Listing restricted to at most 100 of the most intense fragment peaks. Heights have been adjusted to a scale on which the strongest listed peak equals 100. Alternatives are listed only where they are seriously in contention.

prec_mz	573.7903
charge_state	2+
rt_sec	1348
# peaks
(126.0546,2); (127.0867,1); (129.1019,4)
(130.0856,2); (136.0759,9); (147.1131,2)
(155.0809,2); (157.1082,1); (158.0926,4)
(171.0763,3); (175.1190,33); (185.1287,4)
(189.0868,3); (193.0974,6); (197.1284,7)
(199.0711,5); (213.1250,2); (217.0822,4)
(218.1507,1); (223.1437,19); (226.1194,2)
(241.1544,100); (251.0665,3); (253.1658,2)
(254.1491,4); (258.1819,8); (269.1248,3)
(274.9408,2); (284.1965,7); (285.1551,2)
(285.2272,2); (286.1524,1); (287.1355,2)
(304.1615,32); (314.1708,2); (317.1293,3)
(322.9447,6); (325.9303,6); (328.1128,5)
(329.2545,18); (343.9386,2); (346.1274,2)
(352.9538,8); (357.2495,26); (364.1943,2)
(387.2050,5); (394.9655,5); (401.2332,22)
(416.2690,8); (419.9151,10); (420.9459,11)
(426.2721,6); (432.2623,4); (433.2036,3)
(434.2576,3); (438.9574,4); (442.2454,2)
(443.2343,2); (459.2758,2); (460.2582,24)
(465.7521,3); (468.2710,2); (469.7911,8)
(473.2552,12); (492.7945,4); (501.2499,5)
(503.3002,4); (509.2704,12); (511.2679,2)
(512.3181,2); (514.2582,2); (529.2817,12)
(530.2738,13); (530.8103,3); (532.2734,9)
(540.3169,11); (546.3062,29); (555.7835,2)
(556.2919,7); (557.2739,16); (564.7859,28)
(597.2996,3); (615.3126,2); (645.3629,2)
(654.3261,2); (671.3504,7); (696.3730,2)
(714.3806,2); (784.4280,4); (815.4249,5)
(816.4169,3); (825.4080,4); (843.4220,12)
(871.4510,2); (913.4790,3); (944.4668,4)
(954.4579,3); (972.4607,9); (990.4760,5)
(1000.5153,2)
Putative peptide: ESELRVEER
Match confidence: 0.99
Formula: C46H79N15O19 | Calculated mass: 1145.5677 Da | Explained intensity: 32% | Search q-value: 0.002 | Protein's organism: Echinicola pacifica | Measured neutral mass: 1145.566 Da
Peak labels: 175.1190 -> y1, 304.1615 -> y2, 433.2036 -> y3, 532.2734 -> y4, 401.2332 -> y6(2+), 465.7521 -> y7(2+), 509.2704 -> y8(2+), 217.0822 -> b2, 346.1274 -> b3, 615.3126 -> b5, 714.3806 -> b6, 843.4220 -> b7, 972.4607 -> b8, 157.1082 -> y1-18, 158.0926 -> y1-17, 286.1524 -> y2-18, 287.1355 -> y2-17, 514.2582 -> y4-18, 671.3504 -> y5-17, 784.4280 -> y6-17, 913.4790 -> y7-17, 1000.5153 -> y8-17, 199.0711 -> b2-18, 328.1128 -> b3-18, 597.2996 -> b5-18, 696.3730 -> b6-18, 825.4080 -> b7-18, 954.4579 -> b8-18, 189.0868 -> a2, 815.4249 -> a7, 944.4668 -> a8, 564.7859 -> parent-18(2+)

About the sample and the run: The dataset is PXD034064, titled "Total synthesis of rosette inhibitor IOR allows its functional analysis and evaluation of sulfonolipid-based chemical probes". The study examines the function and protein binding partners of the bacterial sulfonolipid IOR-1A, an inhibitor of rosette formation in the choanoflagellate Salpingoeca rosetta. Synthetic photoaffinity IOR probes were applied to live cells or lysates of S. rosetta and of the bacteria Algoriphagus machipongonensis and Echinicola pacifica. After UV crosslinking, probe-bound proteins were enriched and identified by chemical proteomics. Protein digestion was performed with trypsin.